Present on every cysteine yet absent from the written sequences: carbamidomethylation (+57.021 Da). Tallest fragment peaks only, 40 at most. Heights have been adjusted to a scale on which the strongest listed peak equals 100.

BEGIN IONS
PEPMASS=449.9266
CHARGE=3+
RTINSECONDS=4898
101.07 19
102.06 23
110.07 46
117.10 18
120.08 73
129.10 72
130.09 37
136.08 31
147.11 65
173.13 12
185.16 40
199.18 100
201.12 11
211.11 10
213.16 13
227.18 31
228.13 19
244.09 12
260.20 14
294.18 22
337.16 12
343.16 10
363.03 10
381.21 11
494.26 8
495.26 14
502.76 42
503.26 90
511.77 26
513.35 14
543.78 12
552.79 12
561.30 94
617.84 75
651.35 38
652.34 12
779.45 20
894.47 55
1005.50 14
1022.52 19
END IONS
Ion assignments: 147.11 y1, 294.18 y2, 381.21 y3, 495.26 y4, 651.35 y6, 779.45 y7, 894.47 y8, 1022.52 y9, 511.77 y9(2+), 561.30 y10(2+), 617.84 y11(2+), 227.18 b2, 129.10 y1-H2O, 130.09 y1-NH3, 1005.50 y9-NH3, 502.76 y9-H2O(2+), 503.26 y9-NH3(2+), 552.79 y10-NH3(2+), 199.18 a2, 185.16 int. LV-CO, 213.16 int. LV, 228.13 int. VQ, 244.09 int. QD, 343.16 int. VQD, 101.07 imm(Q), 120.08 imm(F)
Proposed sequence: ILVQDKGVNSFK - 0.99
Mods: none | Calculated mass: 1346.7558 Da | Precursor error: +1.6 ppm | Protein match: Dihydropyrimidinase (DPYS, Q14117) | Location: 148-159 | Organism: Homo sapiens | Neutral mass: 1346.758 Da | Order taken from the database: G7-V8

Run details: Origin (species): Homo sapiens. Conditions of this sample: method: Q Exactive, LC-MS/MS. Protein cleavage by trypsin. The technique used to fragment the peptides was HCD.